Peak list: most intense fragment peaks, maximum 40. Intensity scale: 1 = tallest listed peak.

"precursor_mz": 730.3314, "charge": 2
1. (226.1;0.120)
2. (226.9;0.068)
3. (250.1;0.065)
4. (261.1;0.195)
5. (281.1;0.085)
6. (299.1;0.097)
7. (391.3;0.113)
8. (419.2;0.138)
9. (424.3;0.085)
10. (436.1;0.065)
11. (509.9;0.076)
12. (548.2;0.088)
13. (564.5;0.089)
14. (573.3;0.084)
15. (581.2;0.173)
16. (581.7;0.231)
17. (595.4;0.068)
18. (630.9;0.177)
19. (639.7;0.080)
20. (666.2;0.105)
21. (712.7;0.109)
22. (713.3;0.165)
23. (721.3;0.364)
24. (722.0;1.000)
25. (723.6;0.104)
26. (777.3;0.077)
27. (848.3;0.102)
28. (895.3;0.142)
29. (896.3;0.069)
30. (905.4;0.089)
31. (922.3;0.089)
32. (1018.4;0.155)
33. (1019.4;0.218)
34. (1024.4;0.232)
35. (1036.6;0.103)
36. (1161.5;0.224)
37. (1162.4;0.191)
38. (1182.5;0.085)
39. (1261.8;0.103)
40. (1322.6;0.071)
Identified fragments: y2 261.1 | b3-H2O 281.1 | b3 299.1 | b4-NH3 419.2 | y3 424.3 | b4 436.1 | b10-H2O^2 509.9 | b5-NH3 548.2 | y10^2 581.7 | y5 595.4 | y11^2 630.9 | y6 or y12^2 666.2 | precursor-H2O^2 721.3 | b7-NH3 777.3 | b8-NH3 848.3 | y8 895.3 | y8 13C 896.3 | b9 922.3 | b10-H2O 1018.4 | b10-NH3 1019.4 | y9 1024.4 | y10 1161.5 | y10 13C 1162.4 | b11-NH3 1182.5
Leading candidate: QAVHEDNAGNYNK (99%)
Calculated monoisotopic mass: 1458.6488 Da; Error: -0.4 ppm; Share of listed intensity explained: 57%; Protein match: Protein SUPPRESSOR OF K(+) TRANSPORT GROWTH DEFECT 1 (SKD1, Q9ZNT0); Residues: 15-27; Taxon: Arabidopsis thaliana; Residues the ladder does not order: Q1-A2, D6-A8, N12-K13

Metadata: In terms of species, the sample is from Arabidopsis thaliana. Sample conditions: genotype: DCS5 overexpression (YFP tag); treatment: immunoprecipitation bait DCS5 (YFP tag). Protease for the digest: trypsin. Fragment spectra were generated by HCD and measured on Orbitrap Fusion. Expect fragment mass errors of up to 0.5 m/z.